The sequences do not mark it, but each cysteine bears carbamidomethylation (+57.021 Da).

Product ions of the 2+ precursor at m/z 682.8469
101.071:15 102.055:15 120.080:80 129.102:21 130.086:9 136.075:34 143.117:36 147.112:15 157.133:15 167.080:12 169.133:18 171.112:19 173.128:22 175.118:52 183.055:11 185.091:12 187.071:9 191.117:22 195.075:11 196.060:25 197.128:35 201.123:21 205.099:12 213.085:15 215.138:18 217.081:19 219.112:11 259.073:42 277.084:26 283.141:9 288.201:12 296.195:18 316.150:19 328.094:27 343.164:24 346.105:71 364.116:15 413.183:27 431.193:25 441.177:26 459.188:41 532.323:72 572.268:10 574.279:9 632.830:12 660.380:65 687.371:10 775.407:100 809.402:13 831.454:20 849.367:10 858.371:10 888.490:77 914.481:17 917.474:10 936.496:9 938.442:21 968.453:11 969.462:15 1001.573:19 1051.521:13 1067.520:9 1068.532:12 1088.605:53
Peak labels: 175.118 y1+; 288.201 y2+; 532.323 y4+; 660.380 y5+; 775.407 y6+; 888.490 y7+; 1001.573 y8+; 1088.605 y9+; 277.084 b2+; 364.116 b3+; 213.085 b2-CH4SO+; 259.073 b2-H2O+; 346.105 b3-H2O+; 459.188 b4-H2O+; 572.268 b5-H2O+; 102.055 a1+; 173.128 int. SL-CO; 201.123 int. SL; 101.071 immonium Q; 120.080 immonium F
Top candidate: EM[Oxidation]SLLDQPFIR (99%)
Modifications: oxidation on M2
Formula: C60H97N15O19S
Intensity explained: 53%
Neutral mass: 1363.679 Da
Order not shown by the fragments: E1-M2, P8-F9

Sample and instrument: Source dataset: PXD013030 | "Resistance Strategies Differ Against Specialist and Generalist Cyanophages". Proteins extracted in 2% SDC with sonication, reduced, alkylated and digested twice with trypsin, desalted on C18 tips; label-free reverse-phase nanoLC (180 min gradient) on a Q Exactive Plus, positive mode, top-10 HCD. The sample: organism: Synechococcus; treatment: cyanophage infection. For digestion, trypsin was used. Peptide fragmentation: HCD.